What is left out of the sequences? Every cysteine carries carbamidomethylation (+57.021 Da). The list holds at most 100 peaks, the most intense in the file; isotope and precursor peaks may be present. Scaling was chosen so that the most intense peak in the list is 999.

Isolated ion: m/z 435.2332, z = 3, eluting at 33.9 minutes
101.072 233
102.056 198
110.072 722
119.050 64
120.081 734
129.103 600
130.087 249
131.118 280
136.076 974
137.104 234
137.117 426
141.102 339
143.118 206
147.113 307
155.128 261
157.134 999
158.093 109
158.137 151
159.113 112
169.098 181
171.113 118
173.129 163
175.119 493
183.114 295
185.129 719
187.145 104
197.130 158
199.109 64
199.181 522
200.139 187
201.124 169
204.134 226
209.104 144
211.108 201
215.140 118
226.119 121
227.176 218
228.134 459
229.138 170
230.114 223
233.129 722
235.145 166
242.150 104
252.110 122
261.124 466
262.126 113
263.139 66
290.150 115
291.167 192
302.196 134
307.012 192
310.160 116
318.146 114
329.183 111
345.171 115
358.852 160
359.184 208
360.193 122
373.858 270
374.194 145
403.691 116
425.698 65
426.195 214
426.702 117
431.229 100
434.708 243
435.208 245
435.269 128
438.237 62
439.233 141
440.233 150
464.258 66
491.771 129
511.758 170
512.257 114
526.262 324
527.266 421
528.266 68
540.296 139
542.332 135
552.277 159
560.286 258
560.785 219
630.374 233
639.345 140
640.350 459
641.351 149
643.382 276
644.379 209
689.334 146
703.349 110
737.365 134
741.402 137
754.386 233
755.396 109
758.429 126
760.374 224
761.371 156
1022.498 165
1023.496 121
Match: none found
Observed mass: 1302.678 Da

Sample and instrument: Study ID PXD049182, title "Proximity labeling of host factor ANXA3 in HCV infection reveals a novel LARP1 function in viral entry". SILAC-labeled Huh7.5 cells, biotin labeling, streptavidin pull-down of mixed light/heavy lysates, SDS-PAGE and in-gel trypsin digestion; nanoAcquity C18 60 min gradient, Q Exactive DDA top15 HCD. The sample: organism: Homo sapiens; hepatitis C virus; strain: Huh7.5; material: cell lysate streptavidin pull-down; extract: biotinylated proteins, streptavidin enrichment, in-gel trypsin digest. The digesting enzyme was trypsin. Fragmentation by HCD; spectra measured on Q Exactive.